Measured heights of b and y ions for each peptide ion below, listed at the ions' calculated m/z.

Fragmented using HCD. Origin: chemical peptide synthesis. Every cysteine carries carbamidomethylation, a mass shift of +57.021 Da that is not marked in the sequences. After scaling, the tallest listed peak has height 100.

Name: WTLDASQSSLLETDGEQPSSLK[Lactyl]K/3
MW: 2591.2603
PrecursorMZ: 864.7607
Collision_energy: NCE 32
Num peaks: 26
147.1128 34 y1
347.2289 14 y2
366.2185 19 y6^2
401.2183 4 b3
460.3130 10 y3
516.2453 18 b4
523.2798 2 y9^2
547.3450 3 y4
587.2824 6 b5
634.3770 8 y5
674.3144 4 b6
731.4298 100 y6
859.4883 12 y7
889.4050 4 b8
976.4371 8 b9
988.5309 9 y8
1003.4999 1 y18^2
1045.5524 8 y9
1089.5211 3 b10
1160.5793 15 y10
1202.6052 4 b11
1203.5978 7 y22^2
1261.6271 10 y11
1390.6697 1 y12
1503.7537 12 y13
1547.7224 2 b14

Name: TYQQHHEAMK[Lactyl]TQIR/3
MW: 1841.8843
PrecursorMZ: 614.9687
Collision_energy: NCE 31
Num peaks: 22
175.1190 90 y1
265.1183 54 b2
288.2030 9 y2
359.2163 6 y5^2
393.1768 10 b3
462.7016 5 b7^2
498.2201 8 b8^2
517.3093 100 y4
593.3058 73 y9^2
658.2944 2 b5
661.8353 14 y10^2
714.3223 6 b11^2
717.4254 39 y5
725.8646 4 y11^2
789.8939 2 y12^2
795.3533 39 b6
848.4658 47 y6
871.4256 53 y13^2
919.5030 35 y7
1048.5455 30 y8
1185.6045 59 y9
1322.6633 8 y10

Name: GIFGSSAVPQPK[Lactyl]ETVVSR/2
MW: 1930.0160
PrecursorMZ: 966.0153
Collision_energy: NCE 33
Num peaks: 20
171.1128 2 b2
175.1190 10 y1
262.1510 3 y2
318.1812 1 b3
361.2194 3 y3
375.2027 2 b4
462.2347 1 b5
549.2667 2 b6
561.3355 4 y5
606.8328 2 y10^2
620.3038 2 b7
690.3781 1 y6
719.3723 1 b8
987.5469 17 y8
1115.6055 1 y9
1212.6583 100 y10
1311.7267 9 y11
1382.7638 5 y12
1469.7958 3 y13
1613.8494 1 y15

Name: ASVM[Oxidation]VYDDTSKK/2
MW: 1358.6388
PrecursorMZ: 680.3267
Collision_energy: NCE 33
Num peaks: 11
147.1128 64 y1
258.1448 44 b3
275.2078 18 y2
362.2398 22 y3
405.1802 61 b4
463.2875 41 y4
578.3144 33 y5
693.3414 34 y6
856.4047 100 y7
955.4731 50 y8
1102.5085 32 y9

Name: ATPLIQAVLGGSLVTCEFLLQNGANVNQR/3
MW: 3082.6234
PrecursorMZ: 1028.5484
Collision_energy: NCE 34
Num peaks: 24
173.0921 7 b2
175.1190 39 y1
270.1448 7 b3
303.1775 21 y2
383.2289 28 b4
417.2205 61 y3
496.3130 15 b5
516.2889 14 y4
624.3715 6 b6
630.3318 47 y5
695.4086 23 b7
701.3689 16 y6
758.3904 65 y7
794.4771 28 b8
872.4333 100 y8
907.5612 11 b9
964.5826 11 b10
1000.4919 97 y9
1113.5759 85 y10
1226.6600 45 y11
1373.7284 19 y12
1502.7710 10 y13
1662.8016 8 y14
1763.8494 19 y15

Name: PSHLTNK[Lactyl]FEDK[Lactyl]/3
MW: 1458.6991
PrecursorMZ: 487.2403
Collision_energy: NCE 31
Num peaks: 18
110.0706 100 y1^2
185.0921 35 b2
219.1339 3 y1
268.6450 24 b5^2
305.6396 10 y4^2
322.1510 91 b3
425.7245 29 b7^2
435.2350 27 b4
463.2035 65 y3
499.2587 15 b8^2
610.2719 77 y4
650.3256 40 b6
810.3880 34 y5
850.4418 15 b7
924.4309 16 y6
997.5101 6 b8
1025.4786 18 y7
1138.5626 11 y8

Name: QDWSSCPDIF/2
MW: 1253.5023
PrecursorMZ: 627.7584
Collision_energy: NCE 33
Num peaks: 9
166.0863 100 y1
244.0928 38 b2
279.1703 24 y2
430.1721 39 b3
491.2500 23 y4
517.2042 26 b4
604.2361 22 b5
764.2668 54 b6
976.3465 21 b8

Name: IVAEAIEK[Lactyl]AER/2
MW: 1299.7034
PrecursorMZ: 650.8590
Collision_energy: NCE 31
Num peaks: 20
175.1190 28 y1
213.1598 62 b2
284.1969 17 b3
304.1616 6 y2
352.6823 1 y5^2
375.1987 10 y3
409.2243 2 y6^2
413.2395 8 b4
484.2766 8 b5
499.2819 1 b9^2
575.3148 13 y4
597.3607 1 b6
704.3574 36 y5
817.4414 31 y6
888.4785 38 y7
926.5193 1 b8
997.5565 1 b9
1017.5211 32 y8
1088.5582 100 y9
1187.6266 6 y10

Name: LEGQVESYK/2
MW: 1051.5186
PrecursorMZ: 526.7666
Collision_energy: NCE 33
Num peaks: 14
147.1128 11 y1
243.1339 30 b2
300.1554 3 b3
310.1761 8 y2
377.1925 1 y6^2
397.2082 22 y3
428.2140 2 b4
526.2507 20 y4
527.2824 2 b5
625.3192 19 y5
656.3250 1 b6
753.3777 7 y6
810.3992 100 y7
939.4418 39 y8

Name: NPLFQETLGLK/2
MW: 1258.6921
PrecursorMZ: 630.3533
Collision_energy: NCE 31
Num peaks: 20
147.1128 47 y1
212.1030 48 b2
260.1969 11 y2
317.2183 23 y3
325.1870 60 b3
394.7292 1 y7^2
430.3024 17 y4
468.2635 3 y8^2
472.2554 10 b4
524.8055 1 y9^2
531.3501 15 y5
573.3319 20 y10^2
660.3926 40 y6
729.3566 1 b6
788.4512 48 y7
830.4043 1 b7
935.5197 100 y8
1000.5098 1 b9
1048.6038 28 y9
1145.6565 1 y10

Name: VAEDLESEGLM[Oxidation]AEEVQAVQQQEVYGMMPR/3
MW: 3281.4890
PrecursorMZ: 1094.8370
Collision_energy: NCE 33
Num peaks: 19
171.1128 25 b2
175.1190 40 y1
272.1717 77 y2
300.1554 20 b3
403.2122 99 y3
528.2664 23 b5
591.2742 94 y5
657.3090 25 b6
754.3375 99 y6
853.4059 58 y7
873.3836 29 b8
930.4051 33 b9
982.4485 46 y8
1043.4891 39 b10
1110.5071 51 y9
1238.5657 74 y10
1366.6243 100 y11
1465.6926 27 y12
1536.7297 38 y13

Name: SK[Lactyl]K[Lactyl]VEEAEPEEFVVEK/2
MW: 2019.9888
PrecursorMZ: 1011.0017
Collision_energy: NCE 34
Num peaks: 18
147.1128 29 y1
276.1554 17 y2
288.1554 47 b2
375.2238 19 y3
474.2922 17 y4
488.2715 100 b3
587.3399 6 b4
621.3607 14 y5
750.4033 5 y6
845.4251 6 b6
879.4458 5 y7
916.4622 5 b7
976.4986 27 y8
1105.5411 11 y9
1176.5782 9 y10
1305.6208 4 y11
1434.6635 10 y12
1533.7319 4 y13